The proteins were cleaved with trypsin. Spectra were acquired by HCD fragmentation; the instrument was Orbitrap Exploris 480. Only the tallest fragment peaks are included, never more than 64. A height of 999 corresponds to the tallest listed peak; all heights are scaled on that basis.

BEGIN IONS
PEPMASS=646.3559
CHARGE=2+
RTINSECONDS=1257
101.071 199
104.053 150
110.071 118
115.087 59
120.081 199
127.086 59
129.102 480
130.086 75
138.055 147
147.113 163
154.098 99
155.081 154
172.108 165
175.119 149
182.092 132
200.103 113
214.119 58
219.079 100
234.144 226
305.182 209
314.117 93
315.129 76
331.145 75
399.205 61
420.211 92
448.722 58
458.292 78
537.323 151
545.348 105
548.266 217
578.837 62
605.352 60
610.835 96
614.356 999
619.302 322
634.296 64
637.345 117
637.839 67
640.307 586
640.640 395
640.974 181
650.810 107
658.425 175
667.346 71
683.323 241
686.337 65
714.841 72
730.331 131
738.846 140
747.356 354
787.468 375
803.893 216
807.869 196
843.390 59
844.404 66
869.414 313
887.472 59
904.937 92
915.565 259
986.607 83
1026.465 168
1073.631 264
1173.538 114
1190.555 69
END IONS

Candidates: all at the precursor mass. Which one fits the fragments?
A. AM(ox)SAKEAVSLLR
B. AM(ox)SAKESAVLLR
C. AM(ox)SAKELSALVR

Option C: AM(ox)SAKELSALVR.

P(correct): 0.99
Peak assignments: 104.053 Imm-M | 155.081 b2-CH4SO | 175.119 y1 | 219.079 b2 | 458.292 y8 2+ | 537.323 y10 2+ | 545.348 y5 | 578.837 y11-CH4SO 2+ | 610.835 y11 2+ | 614.356 p-CH4SO 2+ | 634.296 b6 | 637.345 p-H2O 2+ | 637.839 p-NH3 2+ | 658.425 y6 | 730.331 b7-NH3 | 747.356 b7 | 787.468 y7 | 915.565 y8 | 986.607 y9 | 1073.631 y10
Likely interfering peptide: QAMLQARDEFQAGADASK, 3+, precursor 646.31. Ions: 147.113 y1 | 200.103 b2 | 234.144 y2 | 305.182 y3 | 331.145 b3 | 420.211 y4 | 548.266 y6 | 619.302 y7